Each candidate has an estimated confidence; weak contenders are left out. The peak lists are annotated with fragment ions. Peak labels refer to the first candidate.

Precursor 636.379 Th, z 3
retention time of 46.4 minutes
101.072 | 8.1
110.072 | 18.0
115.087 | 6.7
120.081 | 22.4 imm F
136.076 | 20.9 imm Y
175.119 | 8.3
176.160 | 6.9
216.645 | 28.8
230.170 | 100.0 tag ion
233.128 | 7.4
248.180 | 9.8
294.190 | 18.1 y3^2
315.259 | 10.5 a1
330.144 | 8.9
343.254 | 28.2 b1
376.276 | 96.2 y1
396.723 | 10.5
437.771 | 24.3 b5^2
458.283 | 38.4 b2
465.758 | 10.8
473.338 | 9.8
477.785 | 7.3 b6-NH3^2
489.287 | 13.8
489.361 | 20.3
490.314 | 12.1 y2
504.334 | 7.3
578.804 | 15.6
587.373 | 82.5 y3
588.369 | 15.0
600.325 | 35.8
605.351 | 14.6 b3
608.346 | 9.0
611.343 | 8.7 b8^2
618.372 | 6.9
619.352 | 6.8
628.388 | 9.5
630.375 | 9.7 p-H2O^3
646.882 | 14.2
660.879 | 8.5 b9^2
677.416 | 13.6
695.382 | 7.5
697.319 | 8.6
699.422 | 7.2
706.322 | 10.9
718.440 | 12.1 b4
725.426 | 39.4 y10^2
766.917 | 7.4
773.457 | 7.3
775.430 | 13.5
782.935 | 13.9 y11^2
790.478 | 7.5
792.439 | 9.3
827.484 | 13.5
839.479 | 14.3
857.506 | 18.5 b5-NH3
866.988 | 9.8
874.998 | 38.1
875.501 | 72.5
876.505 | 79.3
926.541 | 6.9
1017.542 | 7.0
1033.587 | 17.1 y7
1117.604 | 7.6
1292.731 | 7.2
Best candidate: [+229.1629]-LDFLRPYSVPNK[+229.1629]
Confidence in the match: 0.99
Could also be: none
PTMs: a TMT 6/10/11-plex tag on the N-terminus and a TMT 6/10/11-plex tag on K12
Species: Rattus norvegicus
Observed mass: 1906.115 Da

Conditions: Species sampled: Rattus norvegicus. The sample: material: adenohypophysis; multiplexed conditions: negative control and GnRH (gonadorelin) treated. Proteins were digested with trypsin. Note that the data were acquired on Q Exactive HF with HCD fragmentation.